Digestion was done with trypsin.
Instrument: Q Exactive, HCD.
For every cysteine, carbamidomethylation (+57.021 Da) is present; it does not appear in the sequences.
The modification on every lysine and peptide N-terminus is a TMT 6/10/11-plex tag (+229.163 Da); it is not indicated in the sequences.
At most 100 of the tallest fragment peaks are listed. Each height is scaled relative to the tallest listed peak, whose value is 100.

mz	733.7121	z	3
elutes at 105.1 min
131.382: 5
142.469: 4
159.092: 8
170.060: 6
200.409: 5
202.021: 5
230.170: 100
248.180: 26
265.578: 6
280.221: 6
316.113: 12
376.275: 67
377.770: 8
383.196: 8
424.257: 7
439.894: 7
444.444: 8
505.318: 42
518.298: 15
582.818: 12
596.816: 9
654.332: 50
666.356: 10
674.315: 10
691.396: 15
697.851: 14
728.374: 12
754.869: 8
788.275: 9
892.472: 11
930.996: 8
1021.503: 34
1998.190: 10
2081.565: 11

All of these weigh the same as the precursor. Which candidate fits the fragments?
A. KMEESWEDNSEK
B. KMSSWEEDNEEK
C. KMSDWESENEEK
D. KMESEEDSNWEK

Choice D, KMESEEDSNWEK. Ion matches (b and y): 3 for A, 2 for B, 2 for C and 9 for D.

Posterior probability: 99%
What each peak is:
* 159.092 = imm(W)
* 230.170 = tag ion
* 376.275 = y1
* 424.257 = b3(2+)
* 505.318 = y2
* 596.816 = b6(2+)
* 654.332 = b7(2+)
* 691.396 = y3
* 697.851 = b8(2+)
* 754.869 = b9(2+)
* 892.472 = y5